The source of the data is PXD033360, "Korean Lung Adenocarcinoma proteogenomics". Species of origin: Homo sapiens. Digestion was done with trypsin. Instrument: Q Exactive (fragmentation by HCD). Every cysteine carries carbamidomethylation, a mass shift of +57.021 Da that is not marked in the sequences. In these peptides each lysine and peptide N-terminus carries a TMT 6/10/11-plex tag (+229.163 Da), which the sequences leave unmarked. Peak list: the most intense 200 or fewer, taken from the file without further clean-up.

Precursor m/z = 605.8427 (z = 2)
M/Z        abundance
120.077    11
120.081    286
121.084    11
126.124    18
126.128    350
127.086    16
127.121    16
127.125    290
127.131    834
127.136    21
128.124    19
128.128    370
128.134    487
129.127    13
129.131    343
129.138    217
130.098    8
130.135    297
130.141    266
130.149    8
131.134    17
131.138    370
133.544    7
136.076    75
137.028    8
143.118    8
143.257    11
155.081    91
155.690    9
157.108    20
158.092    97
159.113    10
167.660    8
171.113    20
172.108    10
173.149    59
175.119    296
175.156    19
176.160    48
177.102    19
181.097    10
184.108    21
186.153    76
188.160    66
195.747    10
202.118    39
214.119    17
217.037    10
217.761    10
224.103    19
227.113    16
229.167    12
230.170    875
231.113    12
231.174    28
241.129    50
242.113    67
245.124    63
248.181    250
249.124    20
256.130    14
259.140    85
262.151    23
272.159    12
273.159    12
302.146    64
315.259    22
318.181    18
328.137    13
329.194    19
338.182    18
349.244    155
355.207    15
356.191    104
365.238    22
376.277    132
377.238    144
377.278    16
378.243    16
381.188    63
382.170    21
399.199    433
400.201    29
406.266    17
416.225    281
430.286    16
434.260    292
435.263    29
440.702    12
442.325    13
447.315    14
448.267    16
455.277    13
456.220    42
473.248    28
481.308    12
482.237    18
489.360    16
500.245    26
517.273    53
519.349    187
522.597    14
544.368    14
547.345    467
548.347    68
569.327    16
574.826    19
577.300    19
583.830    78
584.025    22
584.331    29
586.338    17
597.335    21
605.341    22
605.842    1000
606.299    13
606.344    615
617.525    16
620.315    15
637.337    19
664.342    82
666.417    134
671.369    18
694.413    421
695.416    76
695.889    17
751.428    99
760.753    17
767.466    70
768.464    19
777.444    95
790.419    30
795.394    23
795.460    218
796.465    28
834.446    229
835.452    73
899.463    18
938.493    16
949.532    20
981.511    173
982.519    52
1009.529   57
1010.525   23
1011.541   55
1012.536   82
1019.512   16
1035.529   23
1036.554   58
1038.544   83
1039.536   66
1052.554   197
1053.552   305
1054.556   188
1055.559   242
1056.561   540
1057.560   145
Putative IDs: {"FGLFTPGSR": "99%"}
Mods: only the fixed ones | Formula: C54[13C]4H88N13[15N]O14 | Theoretical neutral mass: 1209.6709 Da | Matched intensity: 72% | Bond coverage: 7 of 8 | Source protein: Oxygen-dependent coproporphyrinogen-III oxidase, mitochondrial (CPOX, P36551) | Residues: 405-413
Peak identities: imm. F (120.081) | imm. F iso1 (121.084) | tag reporter (126.124) | tag reporter (126.128) | internal-PG-CO (127.086) | tag reporter (127.121) | tag reporter (127.125) | tag reporter (127.131) | tag reporter (127.136) | tag reporter (128.124) | tag reporter (128.128) | tag reporter (128.134) | tag reporter (129.127) | tag reporter (129.131) | tag reporter (129.138) | tag reporter (130.135) | tag reporter (130.141) | tag reporter (131.134) | tag reporter (131.138) | internal-GL-CO (143.118) | internal-PG (155.081) | y1-H2O (157.108) | y1-NH3 (158.092) | internal-GL (171.113) | y1 (175.119) | internal-PGS-H2O (224.103) | intact tag (230.170) | internal-FT-H2O (231.113) | intact tag iso1 (231.174) | internal-PGS (242.113) | y2-NH3 (245.124) | internal-FT (249.124) | internal-TPG (256.130) | y5(2+) (259.140) | y2 (262.151) | y3-NH3 (302.146) | internal-GLF (318.181) | a1 (349.244) | b1 (377.238) | b1 iso1 (378.243) | y4-NH3 (399.199) | y4-NH3 iso1 (400.201) | a2 (406.266) | y4 (416.225) | b2 (434.260) | b2 iso1 (435.263) | y5-NH3 (500.245) | y5 (517.273) | a3 (519.349) | b3 (547.345) | b3 iso1 (548.347) | prec-NH3(2+) (597.335) | prec(2+) (605.842) | prec(2+) iso1 (606.344) | y6 (664.342) | a4 (666.417) | b4 (694.413) | b4 iso1 (695.416) | a5 (767.466) | a5 iso1 (768.464) | b5-H2O (777.444) | b5 (795.460) | b5 iso1 (796.465) | y8 (834.446) | y8 iso1 (835.452) | b7 (949.532)